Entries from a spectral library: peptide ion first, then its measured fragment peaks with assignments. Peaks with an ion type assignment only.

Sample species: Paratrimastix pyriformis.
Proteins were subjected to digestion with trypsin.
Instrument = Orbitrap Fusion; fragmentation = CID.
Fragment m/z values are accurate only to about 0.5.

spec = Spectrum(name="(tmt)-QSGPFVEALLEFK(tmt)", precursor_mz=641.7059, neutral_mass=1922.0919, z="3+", peakList=[(358.24,2,"b1"),(376.31,27,"y1"),(377.30,6,"y1 isotope"),(423.27,2,"b6^2+"),(427.33,2,"b2-H2O"),(488.06,6,"b7^2+"),(523.55,85,"b8^2+ or y2"),(580.08,100,"b9^2+"),(627.57,4,"b10-H2O^2+"),(634.44,4,"y3-H2O"),(652.42,26,"y3"),(653.44,8,"y3 isotope"),(701.16,61,"b11^2+"),(765.41,9,"y4"),(766.52,3,"y4 isotope"),(774.77,24,"b12^2+ or y12-H2O^2+"),(878.77,2,"y5"),(1045.60,4,"b8"),(1158.59,3,"b9"),(1159.66,4,"y8-H2O")])
Assignment confidence: 99%

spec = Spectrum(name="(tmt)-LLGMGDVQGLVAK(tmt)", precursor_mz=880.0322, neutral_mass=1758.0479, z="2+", peakList=[(315.40,13,"a1"),(343.35,19,"b1"),(376.22,33,"y1"),(447.34,38,"y2"),(456.33,24,"b2"),(513.34,20,"b3"),(546.33,22,"y3"),(644.50,24,"b4"),(701.39,12,"b5"),(716.50,34,"y5"),(816.54,100,"b6"),(827.53,12,"y6-NH3"),(844.53,29,"y6"),(871.17,28,"p-H2O^2+"),(915.49,16,"b7"),(943.64,78,"y7"),(1043.89,31,"b8"),(1100.69,10,"b9"),(1115.78,32,"y9"),(1185.95,7,"a10"),(1213.75,30,"b10"),(1246.83,12,"y10"),(1303.93,41,"y11"),(1312.89,41,"b11"),(1384.02,28,"b12"),(1416.97,28,"y12")])
Assignment confidence: 99%